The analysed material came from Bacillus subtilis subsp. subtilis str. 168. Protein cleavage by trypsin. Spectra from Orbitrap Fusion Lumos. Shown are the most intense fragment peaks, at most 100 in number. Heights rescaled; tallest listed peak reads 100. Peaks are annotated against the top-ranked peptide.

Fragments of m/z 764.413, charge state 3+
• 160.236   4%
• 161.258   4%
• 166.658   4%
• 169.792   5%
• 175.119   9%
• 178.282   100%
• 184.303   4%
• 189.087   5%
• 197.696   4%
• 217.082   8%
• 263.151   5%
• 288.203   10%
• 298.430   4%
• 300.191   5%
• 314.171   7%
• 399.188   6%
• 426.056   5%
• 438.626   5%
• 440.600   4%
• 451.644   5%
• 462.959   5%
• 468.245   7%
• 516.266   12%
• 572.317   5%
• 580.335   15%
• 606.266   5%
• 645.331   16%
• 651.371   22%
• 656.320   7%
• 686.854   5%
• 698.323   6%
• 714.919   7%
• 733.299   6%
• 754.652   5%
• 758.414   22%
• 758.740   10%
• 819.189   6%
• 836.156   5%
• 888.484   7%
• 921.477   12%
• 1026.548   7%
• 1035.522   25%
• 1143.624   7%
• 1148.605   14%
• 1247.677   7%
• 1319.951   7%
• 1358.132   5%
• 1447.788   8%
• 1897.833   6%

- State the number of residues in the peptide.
  The peptide is 20 residues long.

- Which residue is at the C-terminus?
  Arginine, written R.

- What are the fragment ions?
  y1 +R 175.119
y2 +L 288.203
y5 +NQD 645.331
y6 +L 758.414
y7 +Y 921.477
y8 +N 1035.522
y9 +L 1148.605
y10 +V 1247.677
y12 +TV 1447.788
y15 2+ +SQI 888.484
b2 +SE 217.082
b5 +SLV 516.266
b11 1143.624
b4-H2O 399.188
b10-H2O 1026.548
a2 189.087
precursor-NH3 3+ 758.740
int(SLV) 300.191

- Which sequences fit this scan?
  {"SESLVSQITVVLNYLNQDLR": "confident, 99%"}

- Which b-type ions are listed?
  b2, b5 and b11.